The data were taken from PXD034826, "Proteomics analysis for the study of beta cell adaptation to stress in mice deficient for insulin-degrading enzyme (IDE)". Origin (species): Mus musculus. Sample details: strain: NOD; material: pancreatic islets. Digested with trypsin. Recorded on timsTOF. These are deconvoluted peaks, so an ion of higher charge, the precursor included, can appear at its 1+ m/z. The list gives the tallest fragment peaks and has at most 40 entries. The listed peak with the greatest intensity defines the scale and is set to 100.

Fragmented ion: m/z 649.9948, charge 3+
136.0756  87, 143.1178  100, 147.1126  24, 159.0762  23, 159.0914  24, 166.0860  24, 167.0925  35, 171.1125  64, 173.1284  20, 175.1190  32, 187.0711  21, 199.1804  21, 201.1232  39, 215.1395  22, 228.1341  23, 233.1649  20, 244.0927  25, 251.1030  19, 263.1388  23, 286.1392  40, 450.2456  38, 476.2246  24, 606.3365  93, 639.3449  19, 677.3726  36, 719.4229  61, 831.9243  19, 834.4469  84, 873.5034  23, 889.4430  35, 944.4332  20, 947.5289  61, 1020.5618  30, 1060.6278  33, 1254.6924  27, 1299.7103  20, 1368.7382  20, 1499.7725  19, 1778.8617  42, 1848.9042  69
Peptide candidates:
* VADYMNH[+57.0215]LIDIGVAGFR [favoured, 75%]
* another sequence or form [outside chance, 25%]
Neutral mass: 1946.963 Da
Ions assigned: 136.08 Y immonium | 143.12 a2 | 159.08 internal AD-CO | 171.11 b2 | 175.12 y1 | 187.07 internal AD | 228.13 internal GVA | 286.14 b3 | 450.25 y4 | 606.34 y6 | 719.42 y7 | 831.92 y14++ | 834.45 y8 | 889.44 y15++ | 947.53 y9 | 1254.69 y11 | 1368.74 y12 | 1499.77 y13 | 1848.90 y16